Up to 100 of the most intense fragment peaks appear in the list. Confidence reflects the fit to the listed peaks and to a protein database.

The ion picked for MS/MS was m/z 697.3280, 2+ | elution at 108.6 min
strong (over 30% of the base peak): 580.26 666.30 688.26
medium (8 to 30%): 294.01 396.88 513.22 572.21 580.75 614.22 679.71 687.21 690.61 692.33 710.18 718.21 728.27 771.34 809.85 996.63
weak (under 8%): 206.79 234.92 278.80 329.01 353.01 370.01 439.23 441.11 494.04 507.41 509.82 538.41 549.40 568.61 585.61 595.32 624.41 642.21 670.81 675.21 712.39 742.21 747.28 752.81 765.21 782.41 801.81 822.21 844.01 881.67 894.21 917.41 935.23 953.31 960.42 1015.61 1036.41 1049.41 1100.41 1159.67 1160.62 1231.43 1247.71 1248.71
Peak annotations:
y2 +FK 294.01
y5 +PQF 666.30
y8 +DTN 996.63
y9 +Y 1159.67
y9 2+ 580.26
b2 +SF 234.92
b4 +YD 513.22
b5 +T 614.22
b6 +N 728.27
b8 +PQ 953.31
b9 +F 1100.41
b10 +F 1247.71
b6-H2O 710.18
b8-H2O 935.23
a3 370.01
p-H2O 2+ 688.26
b10 isotope 1248.71
Suggested sequence: SFYDTNPQFFK
Certainty: near certain
Modified residues: none
Elemental formula: C67H88N14O19
Share of listed intensity explained: 53%
Bond coverage: 8 of 10
Protein match: PpiC-type peptidyl-prolyl cis-trans isomerase (dsmv_2225, S7TWG7)
Protein's organism: Desulfococcus multivorans
Order not shown by the fragments: S1-F2, P7-Q8

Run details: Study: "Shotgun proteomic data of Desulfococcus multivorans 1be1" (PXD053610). The specimen is from Desulfococcus multivorans DSM 2059. Proteogenomic study of how Desulfobacteraceae sulfate-reducing bacteria achieve nutritional versatility. Desulfococcus multivorans 1be1 was grown on many single substrates (17 conditions), and whole-cell soluble proteomes from three biological replicates per substrate were profiled by shotgun LC-MS/MS to find substrate-specific and constitutive proteins. Experimental condition: strain: 1be1 (DSM 2059); material: cells; extract: whole-cell lysate, tryptic digest (soluble proteins, shotgun). Protein cleavage by trypsin. Source instrument: Bruker Daltonics amaZon series. Fragment m/z values are accurate only to about 0.5.